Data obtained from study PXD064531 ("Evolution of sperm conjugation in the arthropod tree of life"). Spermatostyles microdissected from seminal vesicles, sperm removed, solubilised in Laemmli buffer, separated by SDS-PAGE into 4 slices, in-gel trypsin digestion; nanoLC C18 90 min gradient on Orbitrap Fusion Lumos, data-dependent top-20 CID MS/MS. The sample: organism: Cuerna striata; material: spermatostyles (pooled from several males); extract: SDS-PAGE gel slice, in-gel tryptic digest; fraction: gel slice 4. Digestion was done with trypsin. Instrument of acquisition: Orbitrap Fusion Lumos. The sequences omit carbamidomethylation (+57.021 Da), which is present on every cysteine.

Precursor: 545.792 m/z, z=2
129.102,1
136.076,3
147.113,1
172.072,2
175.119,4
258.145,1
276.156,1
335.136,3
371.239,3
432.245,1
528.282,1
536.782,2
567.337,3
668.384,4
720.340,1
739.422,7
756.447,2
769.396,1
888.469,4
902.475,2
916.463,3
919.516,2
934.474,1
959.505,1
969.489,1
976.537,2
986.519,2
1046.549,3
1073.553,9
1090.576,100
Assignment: NGYATGRPVR
Probability correct: 99%
Modified residues: none
Matched intensity: 86%
Backbone bonds with an ion: 5 of 9
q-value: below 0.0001
Protein: Cytosol aminopeptidase domain-containing protein (g.27273, A0A1B6GLC1)
Measured neutral mass: 1089.569 Da
Fragment annotation: immonium Y (136.076) | b2 (172.072) | y1 (175.119) | b3 (335.136) | y3 (371.239) | prec-H2O^2 (536.782) | y5-NH3 (567.337) | y6-NH3 (668.384) | b7 (720.340) | y7-NH3 (739.422) | y7 (756.447) | a9 (888.469) | y8-NH3 (902.475) | b9 (916.463) | y8 (919.516) | y9-NH3 (959.505) | y9 (976.537) | prec (1090.576)